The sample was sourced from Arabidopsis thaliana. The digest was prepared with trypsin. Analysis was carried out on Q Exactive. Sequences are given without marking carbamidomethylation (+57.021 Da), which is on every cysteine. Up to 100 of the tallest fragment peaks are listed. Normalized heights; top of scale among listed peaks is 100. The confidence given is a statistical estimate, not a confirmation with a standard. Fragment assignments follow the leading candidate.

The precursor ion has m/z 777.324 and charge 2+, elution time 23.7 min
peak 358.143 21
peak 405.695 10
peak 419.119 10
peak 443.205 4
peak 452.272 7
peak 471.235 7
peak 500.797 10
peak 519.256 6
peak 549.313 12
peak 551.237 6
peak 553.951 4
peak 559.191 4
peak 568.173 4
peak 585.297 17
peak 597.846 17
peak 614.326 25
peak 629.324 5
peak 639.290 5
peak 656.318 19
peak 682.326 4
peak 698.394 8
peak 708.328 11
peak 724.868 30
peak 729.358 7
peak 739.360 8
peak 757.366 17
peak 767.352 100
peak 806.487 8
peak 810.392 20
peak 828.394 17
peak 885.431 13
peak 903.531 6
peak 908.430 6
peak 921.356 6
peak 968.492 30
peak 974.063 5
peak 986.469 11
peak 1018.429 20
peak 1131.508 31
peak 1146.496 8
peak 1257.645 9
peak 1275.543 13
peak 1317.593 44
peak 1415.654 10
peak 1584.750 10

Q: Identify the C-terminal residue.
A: M = methionine.

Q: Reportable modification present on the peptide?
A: None to report.

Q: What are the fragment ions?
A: 810.392 b_8-H2O+ | 656.318 b_6+ | 828.394 b_8+ | 757.366 b_7+ | 885.431 b_9+ | 1275.543 b_12+ | 986.469 b_10+ | 405.695 b_8-H2O++ | 739.360 b_7-H2O+ | 1146.496 b_11+ | 471.235 b_4+ | 639.290 b_6-NH3+ | 568.173 y_4+

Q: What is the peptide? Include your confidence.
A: GHYLNATAGTCEEM [0.99]

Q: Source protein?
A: Ribulose bisphosphate carboxylase large chain (rbcL, O03042), residues 237 to 250 (shared; other genes: 2).

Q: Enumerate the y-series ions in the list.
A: y4.